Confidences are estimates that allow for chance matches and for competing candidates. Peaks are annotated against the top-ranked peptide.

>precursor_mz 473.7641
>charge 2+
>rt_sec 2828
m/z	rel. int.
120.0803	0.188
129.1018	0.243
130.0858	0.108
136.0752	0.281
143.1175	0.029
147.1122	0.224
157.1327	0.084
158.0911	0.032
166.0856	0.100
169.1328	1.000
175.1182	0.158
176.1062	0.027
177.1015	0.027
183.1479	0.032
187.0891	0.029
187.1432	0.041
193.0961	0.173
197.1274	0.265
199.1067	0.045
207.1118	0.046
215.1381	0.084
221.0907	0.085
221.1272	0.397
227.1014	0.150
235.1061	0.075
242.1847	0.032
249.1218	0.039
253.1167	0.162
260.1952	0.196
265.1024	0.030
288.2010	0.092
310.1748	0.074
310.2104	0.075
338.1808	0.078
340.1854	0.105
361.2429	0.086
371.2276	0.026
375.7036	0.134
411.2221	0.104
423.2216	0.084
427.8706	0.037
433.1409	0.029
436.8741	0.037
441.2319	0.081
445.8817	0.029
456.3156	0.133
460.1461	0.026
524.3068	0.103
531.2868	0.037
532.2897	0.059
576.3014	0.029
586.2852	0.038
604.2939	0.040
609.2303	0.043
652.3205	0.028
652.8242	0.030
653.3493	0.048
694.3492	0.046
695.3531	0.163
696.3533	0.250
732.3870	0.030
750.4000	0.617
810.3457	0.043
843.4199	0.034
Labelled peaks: 147.1122 -> y1 +K | 310.1748 -> y2 +Y | 411.2221 -> y3 +T | 524.3068 -> y4 +L | 653.3493 -> y5 +E | 750.4000 -> y6 +P | 375.7036 -> y6^2+ | 197.1274 -> b2 +PV | 423.2216 -> b4 +PE | 129.1018 -> y1-H2O | 130.0858 -> y1-NH3 | 732.3870 -> y6-H2O | 169.1328 -> a2 | 187.1432 -> int LT-CO | 199.1067 -> int PE-CO | 215.1381 -> int LT | 227.1014 -> int PE | 340.1854 -> int PEL | 441.2319 -> int PELT | 604.2939 -> int PELTY | 136.0752 -> immonium Y
Sequence: PVPELTYK, probability 99%
Chemical formula: C45H71N9O13; Mass error: -3.7 ppm; Backbone bonds with an ion: 6 of 7; Protein: Titin (Ttn, A2ASS6); Location: 15134-15141; Species: Mus musculus

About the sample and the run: Origin (species): Mus musculus. The sample: strain: C57BL/6J; material: quadriceps muscle; extract: multiplexed kinase inhibitor bead enrichment. Digest: trypsin. Recorded with HCD fragmentation (instrument: Q Exactive HF).